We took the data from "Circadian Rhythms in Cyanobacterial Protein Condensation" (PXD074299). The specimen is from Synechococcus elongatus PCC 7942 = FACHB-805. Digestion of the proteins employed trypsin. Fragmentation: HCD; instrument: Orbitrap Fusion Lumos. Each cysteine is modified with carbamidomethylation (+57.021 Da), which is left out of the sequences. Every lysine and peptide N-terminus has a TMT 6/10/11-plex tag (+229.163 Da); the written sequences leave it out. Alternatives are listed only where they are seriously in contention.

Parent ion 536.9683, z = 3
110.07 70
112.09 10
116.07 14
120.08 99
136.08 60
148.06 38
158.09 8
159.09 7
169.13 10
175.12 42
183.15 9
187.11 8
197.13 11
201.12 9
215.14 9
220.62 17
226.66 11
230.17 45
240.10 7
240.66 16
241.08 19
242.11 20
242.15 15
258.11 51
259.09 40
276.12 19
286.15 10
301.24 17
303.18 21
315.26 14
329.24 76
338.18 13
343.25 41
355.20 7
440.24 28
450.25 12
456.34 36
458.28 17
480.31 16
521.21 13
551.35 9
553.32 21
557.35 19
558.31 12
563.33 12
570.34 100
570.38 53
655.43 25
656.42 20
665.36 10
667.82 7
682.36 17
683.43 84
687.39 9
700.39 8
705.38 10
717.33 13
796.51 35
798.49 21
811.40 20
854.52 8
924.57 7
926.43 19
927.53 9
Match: LLNLDEELHQR
Confidence in the match: firm
Alternative assignments: none
Modified residues: only the fixed ones
Monoisotopic mass: 1607.8834 Da
Matched intensity: 33%
Bond coverage: 10 of 10
Residues the ladder does not order: none
Peak assignments: 110.07 [H immonium] | 112.09 [R-NH3 immonium] | 158.09 [y1-NH3] | 175.12 [y1] | 220.62 [y3^2+] | 230.17 [cleaved tag] | 286.15 [y2-NH3] | 303.18 [y2] | 315.26 [a1] | 343.25 [b1] | 440.24 [y3] | 456.34 [b2] | 553.32 [y4] | 570.38 [b3] | 682.36 [y5] | 798.49 [b5] | 811.40 [y6] | 926.43 [y7] | 927.53 [b6]